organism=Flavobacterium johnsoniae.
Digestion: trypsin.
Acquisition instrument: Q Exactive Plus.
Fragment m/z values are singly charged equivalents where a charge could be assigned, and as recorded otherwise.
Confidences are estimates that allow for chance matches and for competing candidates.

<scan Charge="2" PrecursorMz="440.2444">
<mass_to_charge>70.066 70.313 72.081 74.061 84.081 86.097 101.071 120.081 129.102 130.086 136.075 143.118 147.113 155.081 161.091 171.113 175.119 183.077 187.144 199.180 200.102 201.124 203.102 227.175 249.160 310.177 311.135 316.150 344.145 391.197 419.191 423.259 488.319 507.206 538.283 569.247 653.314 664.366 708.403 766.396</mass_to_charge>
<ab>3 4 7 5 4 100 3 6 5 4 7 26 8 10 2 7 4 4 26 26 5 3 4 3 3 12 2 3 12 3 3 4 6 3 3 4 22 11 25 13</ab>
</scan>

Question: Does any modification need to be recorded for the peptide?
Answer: No.

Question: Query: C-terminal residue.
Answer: K, lysine.

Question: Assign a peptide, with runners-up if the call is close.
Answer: LLDDLYK
Chance of being right: 0.99

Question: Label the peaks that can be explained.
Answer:
imm(K-NH3)	84.081
imm(L/I)	86.097
y1-H2O	129.102
y1-NH3	130.086
imm(Y)	136.075
y1	147.113
a2	199.180
b2	227.175
y2	310.177
internal LDD	344.145
y3	423.259
internal DDLY	507.206
y4	538.283
y5	653.314
y6	766.396

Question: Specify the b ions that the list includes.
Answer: b2.